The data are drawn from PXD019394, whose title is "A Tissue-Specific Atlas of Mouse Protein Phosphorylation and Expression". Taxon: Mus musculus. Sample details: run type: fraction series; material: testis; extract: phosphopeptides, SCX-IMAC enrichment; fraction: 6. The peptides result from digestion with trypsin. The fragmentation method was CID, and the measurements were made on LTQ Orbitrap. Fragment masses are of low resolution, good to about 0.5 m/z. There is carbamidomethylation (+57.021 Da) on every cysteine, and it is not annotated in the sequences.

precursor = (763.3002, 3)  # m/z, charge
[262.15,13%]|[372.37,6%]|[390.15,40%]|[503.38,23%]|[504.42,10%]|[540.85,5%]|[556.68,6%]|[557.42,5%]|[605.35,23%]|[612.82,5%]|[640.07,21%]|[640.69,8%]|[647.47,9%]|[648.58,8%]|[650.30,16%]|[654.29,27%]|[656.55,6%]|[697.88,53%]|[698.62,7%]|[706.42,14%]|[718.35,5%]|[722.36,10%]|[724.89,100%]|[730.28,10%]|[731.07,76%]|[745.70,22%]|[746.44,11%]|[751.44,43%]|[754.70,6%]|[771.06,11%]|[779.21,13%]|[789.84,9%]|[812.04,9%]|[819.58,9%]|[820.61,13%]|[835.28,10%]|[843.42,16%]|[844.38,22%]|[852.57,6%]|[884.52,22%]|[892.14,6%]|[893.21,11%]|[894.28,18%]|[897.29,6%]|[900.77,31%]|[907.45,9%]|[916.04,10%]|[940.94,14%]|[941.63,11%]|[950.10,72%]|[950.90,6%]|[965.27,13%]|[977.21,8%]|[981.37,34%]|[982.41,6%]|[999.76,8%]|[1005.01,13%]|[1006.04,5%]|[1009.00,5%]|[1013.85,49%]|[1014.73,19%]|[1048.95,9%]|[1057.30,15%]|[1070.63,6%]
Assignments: y2 262.15, y3 390.15, y4 503.38, y5 650.30, y6 779.21, y7 894.28, y8 981.37, y11 2+ 612.82, b8 897.29, b12 2+ 654.29, b13 2+ 697.88, b15 2+ 819.58, b16 2+ 893.21, b17 2+ 950.10, b18 2+ 1013.85, b19 2+ 1057.30, y12-H3PO4 2+ 647.47, y16-H2O 2+ 907.45, b11-H3PO4 2+ 540.85, b12-H3PO4 2+ 605.35, b14-H3PO4 2+ 706.42, b16-H3PO4 2+ 844.38, b17-H3PO4 2+ 900.77, b17-H2O 2+ 940.94, b18-H2O 2+ 1005.01, precursor-H3PO4 3+ 731.07, y4 isotope 504.42, y8 isotope 982.41
Likeliest peptide: SRVNS(+79.97)SGES(+79.97)GGESDEFLQSR
Confidence: 20%
Alternative assignments: SRVNSS(+79.97)GES(+79.97)GGESDEFLQSR 20%; SRVNS(+79.97)S(+79.97)GESGGESDEFLQSR 15%; S(+79.97)RVNSSGES(+79.97)GGESDEFLQSR 15%
The fragments leave the site open.
Neutral mass: 2286.879 Da